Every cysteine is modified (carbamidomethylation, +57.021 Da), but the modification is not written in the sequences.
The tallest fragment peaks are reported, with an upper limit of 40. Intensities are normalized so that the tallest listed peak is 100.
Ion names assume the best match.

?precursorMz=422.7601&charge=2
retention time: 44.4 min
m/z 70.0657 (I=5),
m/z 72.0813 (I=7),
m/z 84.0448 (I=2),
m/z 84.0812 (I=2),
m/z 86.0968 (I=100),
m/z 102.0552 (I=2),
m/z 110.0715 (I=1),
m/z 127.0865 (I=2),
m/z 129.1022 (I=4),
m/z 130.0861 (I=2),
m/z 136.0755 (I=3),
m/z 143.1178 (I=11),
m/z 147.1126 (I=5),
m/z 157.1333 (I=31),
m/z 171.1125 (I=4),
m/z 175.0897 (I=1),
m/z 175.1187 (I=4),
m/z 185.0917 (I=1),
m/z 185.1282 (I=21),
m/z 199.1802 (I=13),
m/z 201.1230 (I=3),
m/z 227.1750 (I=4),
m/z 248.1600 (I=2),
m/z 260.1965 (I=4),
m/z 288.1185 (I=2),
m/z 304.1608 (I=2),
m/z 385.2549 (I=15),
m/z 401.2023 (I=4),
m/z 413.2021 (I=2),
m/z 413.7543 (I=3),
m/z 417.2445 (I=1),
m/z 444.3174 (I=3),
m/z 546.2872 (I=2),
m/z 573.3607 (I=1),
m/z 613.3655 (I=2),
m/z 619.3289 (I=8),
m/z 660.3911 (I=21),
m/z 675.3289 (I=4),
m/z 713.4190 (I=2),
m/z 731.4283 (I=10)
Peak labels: E-H2O immonium 84.0448; K-NH3 immonium 84.0812; L/I immonium 86.0968; E immonium 102.0552; y1-H2O 129.1022; y1-NH3 130.0861; y1 147.1126; a2 157.1333; b2 185.1282; int(LI-CO) 199.1802; int(LI) 227.1750; y2 260.1965; int(ASE) 288.1185; b4 401.2023; p-H2O^2 413.7543; y4 444.3174; y5 573.3607; y6 660.3911; y7-H2O 713.4190; y7 731.4283
Candidates:
  LASEALIK (confident)
Modified residues: none | Monoisotopic mass: 843.5066 Da | Mass error: -1.1 ppm | Share of listed intensity explained: 74% | Backbone bonds with an ion: 6 of 7 | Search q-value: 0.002 | Organism: Cryptococcus neoformans | Precursor neutral mass: 843.506 Da | Order taken from the database: A5-L6

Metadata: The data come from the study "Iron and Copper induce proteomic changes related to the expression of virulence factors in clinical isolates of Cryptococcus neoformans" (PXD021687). The sample originates from Cryptococcus neoformans VNI. Sample conditions: strain: clinical isolate 2807 (VNI); material: cytoplasmic protein extract of yeast cells; medium: minimal medium. Proteins were subjected to digestion with trypsin. Instrument = Q Exactive HF.